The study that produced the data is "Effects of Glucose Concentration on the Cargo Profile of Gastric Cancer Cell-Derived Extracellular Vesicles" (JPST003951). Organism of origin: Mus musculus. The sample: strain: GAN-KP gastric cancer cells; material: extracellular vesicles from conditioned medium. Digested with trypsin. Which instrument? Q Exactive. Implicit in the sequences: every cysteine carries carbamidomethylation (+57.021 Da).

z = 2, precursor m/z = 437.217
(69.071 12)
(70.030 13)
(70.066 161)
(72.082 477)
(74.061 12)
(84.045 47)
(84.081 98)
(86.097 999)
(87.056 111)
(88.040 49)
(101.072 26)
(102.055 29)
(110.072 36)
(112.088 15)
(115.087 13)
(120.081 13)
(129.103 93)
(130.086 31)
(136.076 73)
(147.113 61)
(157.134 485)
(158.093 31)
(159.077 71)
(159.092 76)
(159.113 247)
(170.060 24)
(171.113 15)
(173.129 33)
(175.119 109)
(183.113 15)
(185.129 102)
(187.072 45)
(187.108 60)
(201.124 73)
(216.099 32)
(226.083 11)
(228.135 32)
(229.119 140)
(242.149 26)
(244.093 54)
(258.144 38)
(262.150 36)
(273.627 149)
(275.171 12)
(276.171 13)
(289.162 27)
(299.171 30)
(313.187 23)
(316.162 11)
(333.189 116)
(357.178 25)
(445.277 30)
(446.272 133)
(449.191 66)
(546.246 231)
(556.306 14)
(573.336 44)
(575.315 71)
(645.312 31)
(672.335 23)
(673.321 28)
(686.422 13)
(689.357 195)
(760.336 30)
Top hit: LDVPCGGR
Est. probability: 99%
Alternatives: none close
Modifications: only the fixed ones
Formula: C35H60N12O12S
Calculated mass: 872.4174 Da
Intensity explained: 48%
Bonds covered: 6 of 7
Protein match: Collagen alpha-2(IV) chain (Col4a2, P08122)
Measured neutral mass: 872.419 Da
Peaks accounted for:
y1	175.119
y3	289.162
y4	449.191
y5	546.246
y5^2	273.627
y6	645.312
y7	760.336
b2	229.119
y1-NH3	158.093
a2	201.124
imm P	70.066
imm V	72.082
imm L/I	86.097
imm D	88.040
imm R-NH3	112.088